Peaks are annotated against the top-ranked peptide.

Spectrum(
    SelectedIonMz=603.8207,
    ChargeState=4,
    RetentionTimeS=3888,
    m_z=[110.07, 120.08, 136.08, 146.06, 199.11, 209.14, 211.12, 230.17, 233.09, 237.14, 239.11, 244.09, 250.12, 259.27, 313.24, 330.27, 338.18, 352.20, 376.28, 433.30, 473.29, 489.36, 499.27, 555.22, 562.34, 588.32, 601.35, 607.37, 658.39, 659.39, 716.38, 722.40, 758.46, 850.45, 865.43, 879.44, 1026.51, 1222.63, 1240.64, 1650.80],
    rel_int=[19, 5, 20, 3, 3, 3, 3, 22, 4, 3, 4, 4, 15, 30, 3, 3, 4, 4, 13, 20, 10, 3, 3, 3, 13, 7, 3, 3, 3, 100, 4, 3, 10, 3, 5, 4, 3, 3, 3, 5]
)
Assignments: 376.28: y1 +K[+229.1629] | 433.30: y2 +G | 562.34: y3 +E | 659.39: y4 +P | 758.46: y5 +V | 865.43: b5 | 250.12: a2 | 209.14: int HV-CO | 211.12: int TH-CO | 237.14: int HV | 239.11: int TH | 244.09: int DQ | 338.18: int THV | 352.20: int LTH | 473.29: int DK[+229.1629] | 499.27: int FLTH | 588.32: int DK[+229.1629]D | 601.35: int K[+229.1629]DQ | 716.38: int DK[+229.1629]DQ | 110.07: Imm-H | 120.08: Imm-F | 136.08: Imm-Y | 230.17: intact tag
Assignment: NYDK[+229.1629]DQYFLTHVPEGK[+229.1629] (90%)
Modified residues: a TMT 6/10/11-plex tag on K4 and a TMT 6/10/11-plex tag on K16; Formula: C105[13C]8H168N24[15N]2O32; Precursor error: +0.4 ppm; Bond coverage: 6 of 15; Protein match: ATP-dependent zinc metalloprotease FtsH (ftsH, P37476); Measured neutral mass: 2411.254 Da; Order not fixed by the main ion series: N1-D5, Q6-H11

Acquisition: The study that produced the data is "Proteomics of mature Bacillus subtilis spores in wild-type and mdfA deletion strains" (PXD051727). The sample under study is from Bacillus subtilis PY79. Conditions of this sample: strain: PY79; material: mature spores; extract: high pH reversed-phase peptide fraction; fraction: 3. The protease used was trypsin. Tandem mass spectra were obtained on Orbitrap Fusion.